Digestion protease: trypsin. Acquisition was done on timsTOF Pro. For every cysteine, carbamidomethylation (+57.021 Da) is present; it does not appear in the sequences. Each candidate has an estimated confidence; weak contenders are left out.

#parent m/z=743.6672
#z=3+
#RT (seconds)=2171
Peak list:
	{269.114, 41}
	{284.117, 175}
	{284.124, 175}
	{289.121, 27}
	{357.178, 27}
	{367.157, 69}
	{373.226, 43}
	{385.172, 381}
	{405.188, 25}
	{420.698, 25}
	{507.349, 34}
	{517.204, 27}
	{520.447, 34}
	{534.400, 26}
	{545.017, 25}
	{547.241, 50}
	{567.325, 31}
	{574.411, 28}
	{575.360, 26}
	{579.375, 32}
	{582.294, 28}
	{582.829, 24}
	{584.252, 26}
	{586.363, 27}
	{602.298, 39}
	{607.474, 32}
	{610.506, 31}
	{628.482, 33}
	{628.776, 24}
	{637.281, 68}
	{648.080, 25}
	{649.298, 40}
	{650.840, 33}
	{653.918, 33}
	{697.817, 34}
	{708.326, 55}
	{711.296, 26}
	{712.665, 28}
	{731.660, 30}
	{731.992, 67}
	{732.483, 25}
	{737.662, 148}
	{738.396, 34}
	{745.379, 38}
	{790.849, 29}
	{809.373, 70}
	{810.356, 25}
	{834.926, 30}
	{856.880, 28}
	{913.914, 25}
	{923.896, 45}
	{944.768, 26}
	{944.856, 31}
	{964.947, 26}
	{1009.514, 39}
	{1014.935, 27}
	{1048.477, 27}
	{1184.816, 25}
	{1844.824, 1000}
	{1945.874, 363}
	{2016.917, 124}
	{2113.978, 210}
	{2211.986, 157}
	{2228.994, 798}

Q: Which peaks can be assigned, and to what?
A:
373.226,y3 +PTR
708.326,y6 +GDY
809.373,y7 +T
405.188,y7²⁺
810.356,y13²⁺
1844.824,y15 +PQ
1945.874,y16 +T
649.298,y16³⁺
2016.917,y17 +A
2113.978,y18 +P
284.124,b3 +DPA
385.172,b4 +T
637.281,b11²⁺
913.914,y15-H2O²⁺
1048.477,y18-H2O²⁺
367.157,b4-H2O
547.241,b10-NH3²⁺
628.776,b11-NH3²⁺
357.178,a4
737.662,precursor-H2O³⁺
2228.994,precursor
517.204,int TDHY

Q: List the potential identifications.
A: DPATPQFTDHYFTGDYPTR (prob. 99%)